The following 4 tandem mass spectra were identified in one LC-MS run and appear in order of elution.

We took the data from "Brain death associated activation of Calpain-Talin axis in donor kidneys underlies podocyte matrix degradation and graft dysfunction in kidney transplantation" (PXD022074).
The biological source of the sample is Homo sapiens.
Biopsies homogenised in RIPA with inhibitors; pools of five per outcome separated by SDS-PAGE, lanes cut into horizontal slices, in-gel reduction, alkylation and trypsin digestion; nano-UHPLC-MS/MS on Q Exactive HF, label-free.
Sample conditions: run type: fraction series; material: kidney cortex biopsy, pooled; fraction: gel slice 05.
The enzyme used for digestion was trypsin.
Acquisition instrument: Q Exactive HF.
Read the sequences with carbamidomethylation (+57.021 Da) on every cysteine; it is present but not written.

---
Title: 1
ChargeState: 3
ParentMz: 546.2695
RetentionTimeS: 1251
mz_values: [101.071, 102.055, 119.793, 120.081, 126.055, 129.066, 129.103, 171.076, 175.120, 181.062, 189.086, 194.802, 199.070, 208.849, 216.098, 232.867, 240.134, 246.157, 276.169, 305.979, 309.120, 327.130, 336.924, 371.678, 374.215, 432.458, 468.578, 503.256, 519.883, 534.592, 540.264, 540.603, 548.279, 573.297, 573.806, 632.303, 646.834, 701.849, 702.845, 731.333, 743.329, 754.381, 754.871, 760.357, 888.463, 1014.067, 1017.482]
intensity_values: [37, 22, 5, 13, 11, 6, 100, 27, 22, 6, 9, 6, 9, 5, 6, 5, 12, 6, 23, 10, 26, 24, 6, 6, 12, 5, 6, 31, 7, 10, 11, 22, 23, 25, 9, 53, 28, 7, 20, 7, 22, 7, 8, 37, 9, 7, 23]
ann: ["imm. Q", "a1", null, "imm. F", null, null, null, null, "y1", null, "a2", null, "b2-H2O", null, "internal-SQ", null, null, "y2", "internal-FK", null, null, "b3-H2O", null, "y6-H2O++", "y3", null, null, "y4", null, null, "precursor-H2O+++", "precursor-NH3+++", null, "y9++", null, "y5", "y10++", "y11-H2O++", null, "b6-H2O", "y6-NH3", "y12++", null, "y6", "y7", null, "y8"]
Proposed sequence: ESQFKEKQEEQAR (prob. 0.99)
Elemental formula: C68H109N21O26
Monoisotopic mass: 1635.7853 Da
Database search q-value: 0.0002
Protein: Laminin subunit beta-1 (LAMB1, P07942)
Position in protein: 1364-1376
Taxon: Homo sapiens
Neutral mass: 1635.787 Da
Stretches of unproven order: S2-Q3

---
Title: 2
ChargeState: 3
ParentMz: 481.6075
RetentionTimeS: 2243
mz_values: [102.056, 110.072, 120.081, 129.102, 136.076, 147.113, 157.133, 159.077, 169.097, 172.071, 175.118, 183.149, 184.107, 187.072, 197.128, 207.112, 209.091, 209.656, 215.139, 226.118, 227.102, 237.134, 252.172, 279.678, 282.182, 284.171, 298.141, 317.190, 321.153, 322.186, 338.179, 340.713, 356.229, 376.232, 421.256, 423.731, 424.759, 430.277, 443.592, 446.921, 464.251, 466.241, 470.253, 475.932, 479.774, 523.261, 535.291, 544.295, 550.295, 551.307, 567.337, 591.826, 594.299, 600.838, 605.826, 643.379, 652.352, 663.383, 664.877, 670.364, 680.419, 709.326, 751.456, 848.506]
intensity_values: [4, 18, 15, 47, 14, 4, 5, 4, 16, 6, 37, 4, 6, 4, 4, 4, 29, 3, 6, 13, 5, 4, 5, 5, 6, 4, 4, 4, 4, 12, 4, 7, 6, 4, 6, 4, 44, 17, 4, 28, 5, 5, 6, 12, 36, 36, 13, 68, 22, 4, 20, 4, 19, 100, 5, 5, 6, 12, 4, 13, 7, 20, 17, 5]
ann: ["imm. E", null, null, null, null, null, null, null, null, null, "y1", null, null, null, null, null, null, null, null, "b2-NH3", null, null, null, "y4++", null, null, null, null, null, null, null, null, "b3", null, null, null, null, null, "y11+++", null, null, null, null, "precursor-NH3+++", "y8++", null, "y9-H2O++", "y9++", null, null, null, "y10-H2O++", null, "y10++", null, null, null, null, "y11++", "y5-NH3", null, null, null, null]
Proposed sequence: NKLEASIENLRR (prob. 0.99)
Elemental formula: C60H107N21O20
Monoisotopic mass: 1441.8001 Da
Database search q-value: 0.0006
Protein: Ras GTPase-activating-like protein IQGAP2 (IQGAP2, Q13576)
Position in protein: 1042-1053
Taxon: Homo sapiens
Neutral mass: 1441.801 Da
Stretches of unproven order: A5-E8, N9-R11
Likely co-fragmented peptide: IAHVELADAGQYR [z=3] - b3 322.186, y2 338.179, b4 421.256, y3 466.241, y4 523.261, b5 550.295, y5 594.299, b6 663.383, y6 709.326

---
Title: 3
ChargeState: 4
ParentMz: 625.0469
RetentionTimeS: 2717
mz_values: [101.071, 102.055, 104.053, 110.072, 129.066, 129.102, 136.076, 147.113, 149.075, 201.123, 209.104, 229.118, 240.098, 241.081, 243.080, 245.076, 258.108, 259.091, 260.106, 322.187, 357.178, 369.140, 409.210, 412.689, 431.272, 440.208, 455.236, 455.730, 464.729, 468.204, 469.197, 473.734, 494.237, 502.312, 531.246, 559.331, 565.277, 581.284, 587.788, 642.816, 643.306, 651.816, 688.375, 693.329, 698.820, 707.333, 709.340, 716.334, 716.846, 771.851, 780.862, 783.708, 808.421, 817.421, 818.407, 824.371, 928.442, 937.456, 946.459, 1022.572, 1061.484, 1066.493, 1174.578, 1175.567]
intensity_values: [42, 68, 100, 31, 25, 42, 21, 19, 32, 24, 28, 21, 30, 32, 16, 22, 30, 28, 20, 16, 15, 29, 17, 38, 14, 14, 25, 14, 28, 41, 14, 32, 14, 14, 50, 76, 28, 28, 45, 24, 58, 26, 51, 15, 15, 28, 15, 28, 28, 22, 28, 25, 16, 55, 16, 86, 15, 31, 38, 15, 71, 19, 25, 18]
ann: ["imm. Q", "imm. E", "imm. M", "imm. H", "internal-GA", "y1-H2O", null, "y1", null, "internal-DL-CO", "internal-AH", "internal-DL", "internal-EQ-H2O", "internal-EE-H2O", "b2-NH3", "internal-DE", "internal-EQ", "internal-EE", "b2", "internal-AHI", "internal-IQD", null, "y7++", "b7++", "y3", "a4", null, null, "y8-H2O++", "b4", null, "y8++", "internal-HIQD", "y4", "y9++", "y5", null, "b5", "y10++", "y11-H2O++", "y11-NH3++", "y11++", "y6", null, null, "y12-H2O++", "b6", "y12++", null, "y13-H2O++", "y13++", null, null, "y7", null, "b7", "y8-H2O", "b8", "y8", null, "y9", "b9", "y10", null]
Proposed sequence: MQAHIQDLEEQLDEEEGARQK (prob. 0.99)
Elemental formula: C102H165N31O40S
Monoisotopic mass: 2496.1551 Da
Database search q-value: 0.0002
Protein: Myosin-10 (MYH10, P35580)
Position in protein: 948-968
Taxon: Homo sapiens
Neutral mass: 2496.158 Da
Stretches of unproven order: M1-Q2, A3-H4, R19-Q20

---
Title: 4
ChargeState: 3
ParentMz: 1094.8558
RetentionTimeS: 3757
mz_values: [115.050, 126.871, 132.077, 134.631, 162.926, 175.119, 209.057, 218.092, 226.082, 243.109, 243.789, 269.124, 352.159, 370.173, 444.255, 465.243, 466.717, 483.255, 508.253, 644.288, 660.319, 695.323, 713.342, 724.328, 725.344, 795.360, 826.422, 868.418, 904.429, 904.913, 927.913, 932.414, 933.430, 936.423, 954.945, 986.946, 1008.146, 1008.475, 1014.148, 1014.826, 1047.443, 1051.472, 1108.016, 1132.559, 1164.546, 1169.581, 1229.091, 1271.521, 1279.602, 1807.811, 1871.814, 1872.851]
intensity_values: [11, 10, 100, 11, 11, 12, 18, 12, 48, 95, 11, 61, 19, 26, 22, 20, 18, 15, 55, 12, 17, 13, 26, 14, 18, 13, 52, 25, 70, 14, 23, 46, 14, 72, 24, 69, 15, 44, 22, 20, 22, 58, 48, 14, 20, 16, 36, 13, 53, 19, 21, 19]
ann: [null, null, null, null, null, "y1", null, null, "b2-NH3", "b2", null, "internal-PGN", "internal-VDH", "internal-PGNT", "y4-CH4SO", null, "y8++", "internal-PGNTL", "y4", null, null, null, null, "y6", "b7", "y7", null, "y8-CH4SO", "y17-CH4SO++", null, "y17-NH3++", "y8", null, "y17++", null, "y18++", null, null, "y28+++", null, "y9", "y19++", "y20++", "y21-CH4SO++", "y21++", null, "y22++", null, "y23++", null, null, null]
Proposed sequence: NQPGNTLTEILETPATAQQEVDHATDM[+15.9949]VSR (prob. 0.90)
Elemental formula: C135H220N40O53S
Monoisotopic mass: 3281.5470 Da
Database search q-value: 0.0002
Protein: Ras GTPase-activating-like protein IQGAP2 (IQGAP2, Q13576)
Position in protein: 1313-1342
Taxon: Homo sapiens
Neutral mass: 3281.546 Da
Stretches of unproven order: N1-Q2, P3-L7, P14-V21, T25-D26, M27-S29